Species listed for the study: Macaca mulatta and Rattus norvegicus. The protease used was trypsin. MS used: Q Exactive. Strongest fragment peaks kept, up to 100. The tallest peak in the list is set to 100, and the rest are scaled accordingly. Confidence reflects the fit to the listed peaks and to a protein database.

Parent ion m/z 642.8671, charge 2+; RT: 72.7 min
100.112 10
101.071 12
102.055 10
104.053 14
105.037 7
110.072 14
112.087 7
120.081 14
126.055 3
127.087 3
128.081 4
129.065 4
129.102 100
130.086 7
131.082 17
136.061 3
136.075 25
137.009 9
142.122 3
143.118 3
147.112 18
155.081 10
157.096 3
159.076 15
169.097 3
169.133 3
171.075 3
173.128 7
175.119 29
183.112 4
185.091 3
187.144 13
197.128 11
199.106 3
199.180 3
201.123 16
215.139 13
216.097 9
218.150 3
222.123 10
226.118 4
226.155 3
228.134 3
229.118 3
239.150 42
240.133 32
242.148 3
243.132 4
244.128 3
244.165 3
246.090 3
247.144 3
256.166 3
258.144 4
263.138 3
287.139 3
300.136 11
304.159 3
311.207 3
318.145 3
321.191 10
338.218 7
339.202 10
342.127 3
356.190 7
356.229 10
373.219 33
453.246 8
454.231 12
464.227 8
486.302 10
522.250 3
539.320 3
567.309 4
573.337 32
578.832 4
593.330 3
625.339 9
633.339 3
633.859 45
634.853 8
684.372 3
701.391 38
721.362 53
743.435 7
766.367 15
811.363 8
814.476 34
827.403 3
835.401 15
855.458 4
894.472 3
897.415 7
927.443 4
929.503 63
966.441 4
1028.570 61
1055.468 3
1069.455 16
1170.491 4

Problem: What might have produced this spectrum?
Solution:
  QKVDLQSLPTR (confident, 99%)

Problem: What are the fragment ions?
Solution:
175.119: y1
373.219: y3
486.302: y4
573.337: y5
701.391: y6
814.476: y7
929.503: y8
1028.570: y9
578.832: y10++
356.229: b3
356.190: y3-NH3
684.372: y6-NH3
239.150: b2-H2O
240.133: b2-NH3
338.218: b3-H2O
339.202: b3-NH3
453.246: b4-H2O
454.231: b4-NH3
567.309: b5-NH3
101.071: a1
633.859: precursor-H2O++
173.128: internal SL-CO
183.112: internal SL-H2O
199.106: internal PT
201.123: internal SL
216.097: internal QS
229.118: internal DL
242.148: internal LQ
112.087: imm R-NH3

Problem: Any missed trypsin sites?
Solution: Missed sites: 1, after K2.

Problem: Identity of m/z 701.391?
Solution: The ion y6 accounts for m/z 701.391: the last 6 residues (QSLPTR), charge 1+.

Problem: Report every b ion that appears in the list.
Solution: b3.